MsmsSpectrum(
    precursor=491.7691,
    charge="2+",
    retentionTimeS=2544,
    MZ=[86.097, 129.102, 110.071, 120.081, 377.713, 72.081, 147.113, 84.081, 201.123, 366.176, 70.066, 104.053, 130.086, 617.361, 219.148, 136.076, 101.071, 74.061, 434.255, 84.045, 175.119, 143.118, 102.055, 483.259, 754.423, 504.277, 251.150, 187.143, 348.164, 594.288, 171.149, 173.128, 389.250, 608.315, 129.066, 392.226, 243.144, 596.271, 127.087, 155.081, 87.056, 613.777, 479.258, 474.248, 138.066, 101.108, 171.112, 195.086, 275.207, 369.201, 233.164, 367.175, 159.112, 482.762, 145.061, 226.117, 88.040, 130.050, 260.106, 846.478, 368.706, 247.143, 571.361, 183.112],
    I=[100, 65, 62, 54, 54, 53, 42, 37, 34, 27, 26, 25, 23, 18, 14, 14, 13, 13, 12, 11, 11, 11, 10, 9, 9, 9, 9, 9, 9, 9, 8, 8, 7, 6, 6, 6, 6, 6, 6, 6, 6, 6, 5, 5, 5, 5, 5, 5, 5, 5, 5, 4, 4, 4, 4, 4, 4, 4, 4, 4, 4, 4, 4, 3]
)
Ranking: {"DLHLDNKK": 0.99}
PTMs: none
Calculated monoisotopic mass: 981.5243 Da
Bond coverage: 7 of 7
Protein match: Ketosamine-3-kinase (FN3KRP, Q9HA64)
Location: 109-116
Observed mass: 981.524 Da
Stretches of unproven order: none
Fragment assignments:
- L/I immonium, 86.10
- y1-18, 129.10
- H immonium, 110.07
- y6^2+, 377.71
- y1, 147.11
- K-17 immonium, 84.08
- a2, 201.12
- b3, 366.18
- y1-17, 130.09
- y5, 617.36
- y7^2+, 434.26
- p-17^2+, 483.26
- y6, 754.42
- y4, 504.28
- internal LH, 251.15
- b3-18, 348.16
- b5, 594.29
- y3, 389.25
- internal NK, 243.14
- N immonium, 87.06
- b4, 479.26
- K immonium, 101.11
- y2, 275.21
- y6-17^2+, 369.20
- p-18^2+, 482.76
- a1, 88.04
- y6-18^2+, 368.71

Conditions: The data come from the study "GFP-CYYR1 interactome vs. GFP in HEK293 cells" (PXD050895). The biological source of the sample is Homo sapiens. The sample: strain: HEK293; material: cell lysate; extract: GFP-Trap affinity pull-down. The sample was digested using trypsin. Instrument: Q Exactive HF-X (fragmentation by HCD).